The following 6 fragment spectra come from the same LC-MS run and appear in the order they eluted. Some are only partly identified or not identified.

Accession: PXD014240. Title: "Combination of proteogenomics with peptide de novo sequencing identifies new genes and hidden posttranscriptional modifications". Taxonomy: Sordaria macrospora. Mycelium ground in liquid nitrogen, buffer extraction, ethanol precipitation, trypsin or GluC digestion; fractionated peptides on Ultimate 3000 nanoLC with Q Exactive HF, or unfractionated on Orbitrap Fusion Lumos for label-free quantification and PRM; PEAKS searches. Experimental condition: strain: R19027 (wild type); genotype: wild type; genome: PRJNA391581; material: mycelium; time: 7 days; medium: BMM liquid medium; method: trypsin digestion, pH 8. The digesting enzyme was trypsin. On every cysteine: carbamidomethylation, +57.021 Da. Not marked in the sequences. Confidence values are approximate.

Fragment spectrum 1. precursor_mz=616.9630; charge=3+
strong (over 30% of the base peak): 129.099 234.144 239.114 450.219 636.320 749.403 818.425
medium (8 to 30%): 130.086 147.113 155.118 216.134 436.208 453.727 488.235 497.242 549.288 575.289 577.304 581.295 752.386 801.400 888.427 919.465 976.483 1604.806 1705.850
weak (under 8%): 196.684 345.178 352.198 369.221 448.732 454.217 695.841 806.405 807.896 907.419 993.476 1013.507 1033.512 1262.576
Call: unidentified
Precursor neutral mass: 1847.867 Da

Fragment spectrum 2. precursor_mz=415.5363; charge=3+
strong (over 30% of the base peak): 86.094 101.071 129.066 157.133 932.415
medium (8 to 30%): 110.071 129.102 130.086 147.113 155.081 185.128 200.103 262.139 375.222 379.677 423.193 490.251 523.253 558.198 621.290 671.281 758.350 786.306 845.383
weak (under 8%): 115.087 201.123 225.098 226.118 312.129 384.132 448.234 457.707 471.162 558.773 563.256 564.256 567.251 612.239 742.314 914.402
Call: unassigned
Precursor neutral mass: 1243.587 Da

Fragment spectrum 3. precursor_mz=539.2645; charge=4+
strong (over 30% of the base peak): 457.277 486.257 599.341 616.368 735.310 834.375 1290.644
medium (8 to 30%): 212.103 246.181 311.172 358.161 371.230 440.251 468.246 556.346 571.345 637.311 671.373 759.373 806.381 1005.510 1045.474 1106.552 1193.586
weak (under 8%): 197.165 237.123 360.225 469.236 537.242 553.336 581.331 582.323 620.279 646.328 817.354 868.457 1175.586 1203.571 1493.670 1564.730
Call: unknown
Precursor neutral mass: 2153.029 Da

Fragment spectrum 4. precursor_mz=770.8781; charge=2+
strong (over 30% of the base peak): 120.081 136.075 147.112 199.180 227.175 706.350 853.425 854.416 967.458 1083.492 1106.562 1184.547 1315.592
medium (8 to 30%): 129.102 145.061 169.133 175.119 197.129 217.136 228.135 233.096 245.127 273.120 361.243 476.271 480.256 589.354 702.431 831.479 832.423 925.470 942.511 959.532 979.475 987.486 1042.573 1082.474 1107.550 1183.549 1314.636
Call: no reliable match
Precursor neutral mass: 1539.742 Da

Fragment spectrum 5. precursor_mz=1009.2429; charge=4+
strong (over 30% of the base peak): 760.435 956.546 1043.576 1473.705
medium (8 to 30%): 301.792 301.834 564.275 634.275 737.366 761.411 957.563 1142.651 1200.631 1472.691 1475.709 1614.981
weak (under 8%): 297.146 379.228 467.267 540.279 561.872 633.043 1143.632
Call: no peptide assigned
Precursor neutral mass: 4032.942 Da

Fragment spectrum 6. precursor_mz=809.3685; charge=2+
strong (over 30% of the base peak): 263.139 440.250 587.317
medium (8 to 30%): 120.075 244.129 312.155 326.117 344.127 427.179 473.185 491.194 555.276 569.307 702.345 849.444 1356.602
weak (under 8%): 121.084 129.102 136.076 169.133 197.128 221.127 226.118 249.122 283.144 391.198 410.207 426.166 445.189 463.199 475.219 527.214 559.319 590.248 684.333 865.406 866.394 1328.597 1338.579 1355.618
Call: unknown
Precursor neutral mass: 1616.722 Da